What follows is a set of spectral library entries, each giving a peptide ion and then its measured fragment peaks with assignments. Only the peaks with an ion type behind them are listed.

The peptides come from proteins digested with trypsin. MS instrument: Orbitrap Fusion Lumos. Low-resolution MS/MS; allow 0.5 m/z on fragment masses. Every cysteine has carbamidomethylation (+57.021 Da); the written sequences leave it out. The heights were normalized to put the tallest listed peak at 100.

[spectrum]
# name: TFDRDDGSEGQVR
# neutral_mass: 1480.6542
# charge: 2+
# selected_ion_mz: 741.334
175.1|15 y1
221.2|16 a2
459.3|31 y4
520.4|11 b4
559.9|100 y10²⁺
588.4|12 y5
617.5|17 y11²⁺
635.3|31 b5
636.4|16 b5+i
675.4|13 y6
691.0|14 y12²⁺
715.4|10 y7-NH3
750.4|85 b6
847.4|38 y8
894.4|13 b8
944.5|17 y9-H2O
962.5|34 y9
995.4|12 a9
1023.5|41 b9
1080.5|18 b10
1101.6|11 y10-NH3
1208.6|39 b11
1216.6|46 y11-NH3
1279.6|20 a12
1307.6|36 b12
Match confidence: 99%